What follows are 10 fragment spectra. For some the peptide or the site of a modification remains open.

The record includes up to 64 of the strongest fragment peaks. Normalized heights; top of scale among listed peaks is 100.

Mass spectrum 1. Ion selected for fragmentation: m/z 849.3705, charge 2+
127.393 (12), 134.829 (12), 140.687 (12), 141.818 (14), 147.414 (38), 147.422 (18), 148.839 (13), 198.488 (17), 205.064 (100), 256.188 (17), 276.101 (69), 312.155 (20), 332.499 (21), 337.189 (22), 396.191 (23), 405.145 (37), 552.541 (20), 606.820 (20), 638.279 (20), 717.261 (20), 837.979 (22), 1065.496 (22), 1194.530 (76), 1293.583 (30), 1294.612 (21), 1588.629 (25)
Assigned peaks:
337.19	y2 +W(kyn)K
638.28	y5 +GDE
1065.50	y9
1194.53	y10 +E
1293.58	y11 +V
205.06	b2 +M(ox)G
276.10	b3 +A
405.15	b4 +E
Best match: M(ox)GAEVEADQLGDEW(kyn)K (90%)
PTMs: oxidation on M1 and oxidation to kynurenine on W14; Monoisotopic mass: 1696.7250 Da; Precursor error: +0.8 ppm

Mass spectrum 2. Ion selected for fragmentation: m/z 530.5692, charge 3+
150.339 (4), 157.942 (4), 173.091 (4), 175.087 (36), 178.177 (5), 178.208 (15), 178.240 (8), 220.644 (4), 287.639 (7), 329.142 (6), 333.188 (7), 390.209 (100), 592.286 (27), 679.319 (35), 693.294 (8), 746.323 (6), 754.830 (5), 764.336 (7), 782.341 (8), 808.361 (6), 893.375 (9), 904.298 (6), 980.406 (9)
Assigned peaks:
333.19	y3 +TGR
390.21	y4 +G
592.29	y5 +W(ox)
679.32	y6 +S
808.36	y7 +E
782.34	b8
287.64	y5-H2O(2+)
693.29	b7-H2O
764.34	b8-H2O
893.38	b9-H2O
980.41	b10-H2O
173.09	a2
Best match: EAGHQTSAESW(ox)GTGR (40%)

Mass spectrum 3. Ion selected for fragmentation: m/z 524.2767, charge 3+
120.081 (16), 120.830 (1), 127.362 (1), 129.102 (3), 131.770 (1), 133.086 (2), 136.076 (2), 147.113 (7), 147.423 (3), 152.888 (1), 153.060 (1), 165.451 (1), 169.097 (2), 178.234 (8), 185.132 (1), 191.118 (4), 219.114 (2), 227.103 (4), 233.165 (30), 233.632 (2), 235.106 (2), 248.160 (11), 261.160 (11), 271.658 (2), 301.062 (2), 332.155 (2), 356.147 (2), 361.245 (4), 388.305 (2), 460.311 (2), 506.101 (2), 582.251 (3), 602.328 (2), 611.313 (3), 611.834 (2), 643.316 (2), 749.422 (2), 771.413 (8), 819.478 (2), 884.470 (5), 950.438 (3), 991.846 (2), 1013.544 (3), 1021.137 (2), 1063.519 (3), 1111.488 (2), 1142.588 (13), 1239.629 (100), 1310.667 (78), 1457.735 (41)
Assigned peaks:
147.11	y1 +K
248.16	y2 +T
361.25	y3 +L
460.31	y4 +V
749.42	y7 +SAM
1239.63	y11
1310.67	y12 +A
1457.74	y13 +F
261.16	b2 +IF
129.10	y1-H2O
611.31	y11-H2O(2+)
233.17	a2
169.10	int. AP
191.12	int. FA-CO
219.11	int. FA
227.10	int. PE
120.08	immonium F
Best match: IFAPEEISAMVLTK and a sodium ion in place of a proton (+21.982 Da), position not fixed by the fragments (90%)

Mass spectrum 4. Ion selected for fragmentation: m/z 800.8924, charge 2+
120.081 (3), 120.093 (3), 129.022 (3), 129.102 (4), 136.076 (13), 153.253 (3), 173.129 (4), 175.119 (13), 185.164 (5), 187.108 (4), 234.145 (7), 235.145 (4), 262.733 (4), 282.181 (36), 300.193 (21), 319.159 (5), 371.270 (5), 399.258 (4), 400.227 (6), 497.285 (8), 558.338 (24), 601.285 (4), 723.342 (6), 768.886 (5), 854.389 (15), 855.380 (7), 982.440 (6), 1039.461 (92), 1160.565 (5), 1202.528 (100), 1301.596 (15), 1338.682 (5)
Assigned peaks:
175.12	y1 +R
400.23	y4 +PGA
497.29	y5 +P
723.34	y7 +N(-nh3)E
854.39	y8 +M
982.44	y9 +Q
1039.46	y10 +G
1202.53	y11 +Y
1301.60	y12 +V
187.11	b2 +VS
300.19	b3 +L
399.26	b4 +V
282.18	b3-H2O
136.08	immonium Y
Best match: VSLVYGQMN(-nh3)EPPGAR (75%)

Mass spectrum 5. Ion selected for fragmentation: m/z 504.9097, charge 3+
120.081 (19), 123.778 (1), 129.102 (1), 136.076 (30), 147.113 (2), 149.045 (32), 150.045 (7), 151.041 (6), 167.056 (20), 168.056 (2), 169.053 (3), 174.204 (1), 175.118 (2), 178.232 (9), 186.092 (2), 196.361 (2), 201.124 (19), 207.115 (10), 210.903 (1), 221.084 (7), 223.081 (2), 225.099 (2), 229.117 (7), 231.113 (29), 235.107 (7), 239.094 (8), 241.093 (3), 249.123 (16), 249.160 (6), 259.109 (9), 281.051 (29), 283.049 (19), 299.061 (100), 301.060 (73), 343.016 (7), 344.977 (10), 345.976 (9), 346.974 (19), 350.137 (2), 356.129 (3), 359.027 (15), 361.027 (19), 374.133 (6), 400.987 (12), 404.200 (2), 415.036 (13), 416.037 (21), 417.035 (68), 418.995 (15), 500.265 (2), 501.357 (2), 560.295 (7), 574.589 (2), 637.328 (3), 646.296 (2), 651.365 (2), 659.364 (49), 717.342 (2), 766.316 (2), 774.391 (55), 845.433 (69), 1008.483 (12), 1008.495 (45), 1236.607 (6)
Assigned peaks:
147.11	y1 +K
404.20	y3 +PC(cam)
560.30	y4 +R
659.36	y5 +V
774.39	y6 +N(deam)
845.43	y7 +A
1008.50	y8 +Y
1236.61	y10 +DL
129.10	y1-H2O
259.11	b2-H2O
374.13	b3-H2O
249.12	a2
350.14	int. YAN(deam)
120.08	immonium F
136.08	immonium Y
Best match: EFDLYAN(deam)VRPC(cam)K (99%)
PTMs: deamidation on N7 and carbamidomethylation on C11; Monoisotopic mass: 1511.7079 Da; Precursor error: -0.4 ppm

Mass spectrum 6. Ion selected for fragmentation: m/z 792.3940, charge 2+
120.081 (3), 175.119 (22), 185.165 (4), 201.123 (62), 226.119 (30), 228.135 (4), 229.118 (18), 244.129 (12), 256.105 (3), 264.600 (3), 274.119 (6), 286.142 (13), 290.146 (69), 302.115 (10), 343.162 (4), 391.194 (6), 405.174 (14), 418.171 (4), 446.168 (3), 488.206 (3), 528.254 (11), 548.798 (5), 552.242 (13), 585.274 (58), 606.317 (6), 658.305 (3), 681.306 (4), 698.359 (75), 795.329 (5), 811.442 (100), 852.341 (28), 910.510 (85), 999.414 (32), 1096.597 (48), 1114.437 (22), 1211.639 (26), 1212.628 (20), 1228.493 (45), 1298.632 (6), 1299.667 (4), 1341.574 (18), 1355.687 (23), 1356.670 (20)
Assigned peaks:
175.12	y1 +R
391.19	y3 +SE
528.25	y4 +H
585.27	y5 +G
698.36	y6 +L
811.44	y7 +I
910.51	y8 +V
1096.60	y9 +W
548.80	y9(2+)
1211.64	y10 +N(deam)
606.32	y10(2+)
1298.63	y11 +S
1355.69	y12 +G
229.12	b2 +DI
286.14	b3 +G
488.21	b5 +SN(deam)
201.12	a2
274.12	int. N(deam)W-CO
302.12	int. N(deam)W
446.17	int. GSN(deam)W
Best match: DIGSN(deam)WVILGHSER (99%)
PTMs: deamidation on N5; Monoisotopic mass: 1582.7740 Da; Precursor error: -0.3 ppm

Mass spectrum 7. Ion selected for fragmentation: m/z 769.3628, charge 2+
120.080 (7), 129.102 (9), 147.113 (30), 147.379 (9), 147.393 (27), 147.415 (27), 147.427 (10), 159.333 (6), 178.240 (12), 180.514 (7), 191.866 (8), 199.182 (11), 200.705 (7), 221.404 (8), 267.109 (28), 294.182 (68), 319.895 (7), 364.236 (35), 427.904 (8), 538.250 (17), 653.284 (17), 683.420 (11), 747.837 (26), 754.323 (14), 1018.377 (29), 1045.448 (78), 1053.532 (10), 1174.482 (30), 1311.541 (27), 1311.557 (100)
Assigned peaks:
147.11	y1 +K
294.18	y2 +F
538.25	y4 +ED
653.28	y5 +N(deam)
754.32	y6 +T
1045.45	y9 +SGF
1174.48	y10 +E
1311.56	y11 +H
364.24	b3 +IIH
129.10	y1-H2O
199.18	a2
267.11	int. HE
120.08	immonium F
Best match: IIHESGFTN(deam)EDFK (99%)
PTMs: deamidation on N9; Monoisotopic mass: 1536.7096 Da; Precursor error: +0.9 ppm

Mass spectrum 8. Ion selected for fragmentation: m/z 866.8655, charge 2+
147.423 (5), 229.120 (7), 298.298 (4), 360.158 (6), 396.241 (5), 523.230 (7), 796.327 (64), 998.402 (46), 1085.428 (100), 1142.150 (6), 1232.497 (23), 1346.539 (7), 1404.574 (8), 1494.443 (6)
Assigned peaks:
523.23	y4
796.33	y7 +GSE
998.40	y8 +W(ox)
1085.43	y9 +S
1232.50	y10 +F
1346.54	y11 +N
229.12	b2 +LD
Best match: LDTGNFSW(ox)GSEC(cam)STR (90%)
PTMs: oxidation on W8 and carbamidomethylation on C12; Monoisotopic mass: 1731.7159 Da; Precursor error: +0.3 ppm

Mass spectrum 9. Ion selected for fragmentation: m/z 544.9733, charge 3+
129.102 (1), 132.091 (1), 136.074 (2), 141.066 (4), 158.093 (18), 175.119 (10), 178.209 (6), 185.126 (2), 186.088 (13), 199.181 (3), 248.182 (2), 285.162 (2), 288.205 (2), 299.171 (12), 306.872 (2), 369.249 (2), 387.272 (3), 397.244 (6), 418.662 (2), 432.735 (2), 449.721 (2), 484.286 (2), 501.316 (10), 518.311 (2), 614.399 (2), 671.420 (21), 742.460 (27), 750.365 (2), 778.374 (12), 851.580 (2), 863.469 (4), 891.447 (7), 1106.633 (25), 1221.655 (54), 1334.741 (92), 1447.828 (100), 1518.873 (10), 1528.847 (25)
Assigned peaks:
175.12	y1 +R
288.21	y2 +L
387.27	y3 +V
501.32	y4 +N
614.40	y5 +L
671.42	y6 +G
742.46	y7 +A
1221.66	y12
1334.74	y13 +L
1447.83	y14 +L
1518.87	y15 +A
186.09	b2 +NA
299.17	b3 +L
778.37	b8
891.45	b9 +I
484.29	y4-NH3
158.09	a2
Best match: NALLDAASIAGLNVLR with a sodium ion in place of a proton (+21.982 Da) (unlocalised) (90%)
Protein's organism: Trichoplusia ni

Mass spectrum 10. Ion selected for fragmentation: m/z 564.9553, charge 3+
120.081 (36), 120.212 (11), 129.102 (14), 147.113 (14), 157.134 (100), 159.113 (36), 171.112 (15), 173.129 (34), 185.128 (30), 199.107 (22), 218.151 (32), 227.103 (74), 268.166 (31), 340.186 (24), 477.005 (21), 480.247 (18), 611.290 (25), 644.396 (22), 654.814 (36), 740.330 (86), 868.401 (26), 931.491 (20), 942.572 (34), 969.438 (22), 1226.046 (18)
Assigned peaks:
147.11	y1 +K
218.15	y2 +A
480.25	y4 +FD
611.29	y5 +M
740.33	y6 +Q(deam)
969.44	y8 +TQ
654.81	y11(2+) +PEL
185.13	b2 +AL
129.10	y1-H2O
268.17	b3-H2O
157.13	a2
199.11	int. PE-CO
227.10	int. PE
340.19	int. PEL
120.08	immonium F
Best match: ALTVPELTQQ(deam)MFDAK (95%)
PTMs: deamidation on Q10; Monoisotopic mass: 1691.8440 Da; Precursor error: +0.0 ppm

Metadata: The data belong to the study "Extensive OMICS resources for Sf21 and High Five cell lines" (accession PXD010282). Organisms in this study: Spodoptera frugiperda and Trichoplusia ni. enzyme=trypsin. Fragments with a clear isotope pattern were recalculated as singly charged ions.